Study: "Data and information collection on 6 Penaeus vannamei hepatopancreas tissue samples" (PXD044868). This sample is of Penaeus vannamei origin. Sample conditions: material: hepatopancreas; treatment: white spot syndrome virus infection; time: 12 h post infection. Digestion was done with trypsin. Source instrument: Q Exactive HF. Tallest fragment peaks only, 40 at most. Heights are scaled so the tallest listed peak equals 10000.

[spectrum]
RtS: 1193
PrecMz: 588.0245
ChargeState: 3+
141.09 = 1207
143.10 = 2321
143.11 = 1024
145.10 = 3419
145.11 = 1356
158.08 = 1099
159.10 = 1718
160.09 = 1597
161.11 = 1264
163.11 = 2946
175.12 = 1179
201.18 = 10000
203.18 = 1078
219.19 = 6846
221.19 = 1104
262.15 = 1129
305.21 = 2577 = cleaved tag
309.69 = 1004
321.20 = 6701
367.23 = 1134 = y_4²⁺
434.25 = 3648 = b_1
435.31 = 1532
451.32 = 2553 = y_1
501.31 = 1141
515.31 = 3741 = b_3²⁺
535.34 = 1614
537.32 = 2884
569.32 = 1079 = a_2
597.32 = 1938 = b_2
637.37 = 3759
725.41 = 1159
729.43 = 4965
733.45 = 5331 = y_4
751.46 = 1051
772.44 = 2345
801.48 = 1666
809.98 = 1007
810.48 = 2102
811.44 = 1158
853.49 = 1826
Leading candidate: [+304.2054]-EYK[+304.2054]PGQK[+304.2054] (probable, 90%)
Mods: an iTRAQ 8-plex tag on the N-terminus, an iTRAQ 8-plex tag on K3 and an iTRAQ 8-plex tag on K7 | Molecular formula: C59[13C]21H132N19[15N]3O21 | Precursor mass error: -2.1 ppm | Share of listed intensity explained: 23% | Bonds covered: 4 of 6 | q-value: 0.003 | Taxon: Penaeus vannamei | Residues the ladder does not order: P4-Q6